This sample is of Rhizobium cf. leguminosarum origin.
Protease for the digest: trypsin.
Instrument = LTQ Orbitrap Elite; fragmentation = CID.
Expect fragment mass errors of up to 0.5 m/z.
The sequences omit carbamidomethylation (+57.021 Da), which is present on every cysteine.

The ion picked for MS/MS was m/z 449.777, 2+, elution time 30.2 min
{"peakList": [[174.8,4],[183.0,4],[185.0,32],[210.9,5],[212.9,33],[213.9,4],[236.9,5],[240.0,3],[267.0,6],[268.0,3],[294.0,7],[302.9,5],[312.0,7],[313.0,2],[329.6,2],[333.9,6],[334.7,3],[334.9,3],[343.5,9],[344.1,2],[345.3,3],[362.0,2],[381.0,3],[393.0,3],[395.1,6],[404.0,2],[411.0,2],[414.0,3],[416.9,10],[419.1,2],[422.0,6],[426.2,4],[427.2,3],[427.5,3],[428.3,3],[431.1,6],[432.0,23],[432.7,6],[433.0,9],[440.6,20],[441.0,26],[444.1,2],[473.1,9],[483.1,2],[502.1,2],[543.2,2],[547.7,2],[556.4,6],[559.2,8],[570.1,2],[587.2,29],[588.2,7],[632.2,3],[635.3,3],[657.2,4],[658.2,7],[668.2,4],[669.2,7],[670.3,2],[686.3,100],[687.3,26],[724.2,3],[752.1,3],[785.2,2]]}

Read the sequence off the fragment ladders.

A precursor at m/z 449.777 with charge 2+ means a neutral mass of 897.539 Da.

y ions in order from the C-terminus, measured from water plus a proton (19.018):
y? 473.1: +454.1 = a stretch that the mass alone does not identify
y? 587.2: +114.1 = N
y? 686.3: +99.1 = V
y? 785.2: +98.9 = V
The last y ion falls 113.3 short of MH+, which corresponds to L/I

b ladder from the N-terminus, baseline proton = 1.007:
b2 212.9: +211.9 = tentatively D + P, or L/I + V, order unknown
b3 312.0: +99.1 = V
b4 426.2: +114.2 = N
b5 483.1: +56.9 = G
b7 724.2: +241.1 = tentatively K/Q + L/I, order unknown
From the final b ion to the whole peptide (MH+ minus water): 156.3 = R

Putting the steps together: LVVNG<241.1>R. This is not a full sequence. Any L could be I.

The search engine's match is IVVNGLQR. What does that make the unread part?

LQ accounts for the 241.1 gap (calc. 241.143).
Whole peptide: calculated 897.540 Da, measured 897.539.

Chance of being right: 99%
Peak annotations: 686.3: y6+ | 212.9: b2+ | 185.0: a2+ | 587.2: y5+ | 687.3: y6+ isotope | 440.6: precursor-H2O++ | 343.5: y6++ | 473.1: y4+ | 312.0: b3+ | 669.2: y6-NH3+ | 588.2: y5+ isotope | 426.2: b4+ | 724.2: b7+ | 483.1: b5+ | 670.3: y6-NH3+ isotope | 570.1: y5-NH3+ | 785.2: y7+